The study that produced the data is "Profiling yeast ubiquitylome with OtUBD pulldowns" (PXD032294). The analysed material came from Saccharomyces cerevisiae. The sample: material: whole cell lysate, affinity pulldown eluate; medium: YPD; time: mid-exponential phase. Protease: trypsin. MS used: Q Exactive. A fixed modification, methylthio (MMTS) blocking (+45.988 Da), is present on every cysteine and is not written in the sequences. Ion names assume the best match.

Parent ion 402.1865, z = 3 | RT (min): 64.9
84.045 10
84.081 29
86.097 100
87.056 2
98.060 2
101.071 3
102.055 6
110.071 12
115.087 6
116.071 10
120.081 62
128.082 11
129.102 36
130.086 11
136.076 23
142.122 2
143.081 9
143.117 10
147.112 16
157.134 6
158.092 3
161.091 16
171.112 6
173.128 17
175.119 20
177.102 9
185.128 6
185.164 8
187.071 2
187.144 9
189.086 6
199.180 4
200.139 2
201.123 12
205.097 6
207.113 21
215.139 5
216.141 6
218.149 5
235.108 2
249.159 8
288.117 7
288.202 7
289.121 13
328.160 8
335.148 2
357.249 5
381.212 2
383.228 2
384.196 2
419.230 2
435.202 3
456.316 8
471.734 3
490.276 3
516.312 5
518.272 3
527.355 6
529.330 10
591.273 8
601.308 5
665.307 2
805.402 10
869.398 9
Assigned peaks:
147.11,y(1) +K
218.15,y(2) +A
381.21,y(3) +Y
518.27,y(4) +H
665.31,y(5) +M[Oxidation]
869.40,y(7) +GF
435.20,y(7)²⁺
189.09,b(2) +TS
129.10,y(1)-H2O
130.09,y(1)-NH3
200.14,y(2)-H2O
201.12,y(2)-NH3
601.31,y(5)-CH4SO
805.40,y(7)-CH4SO
161.09,a(2)
84.08,immonium K-NH3
110.07,immonium H
120.08,immonium F
136.08,immonium Y
Candidate peptides: {"TSFGFM[Oxidation]HYAK": "99%"}
PTMs: oxidation on M6
Monoisotopic mass: 1203.5383 Da
Precursor error: -0.5 ppm
From protein: Sphingolipid C4-hydroxylase SUR2 (SUR2, P38992)
Position in protein: 21-30
Organism: Saccharomyces cerevisiae
Order not fixed by the main ion series: T1-S2, G4-F5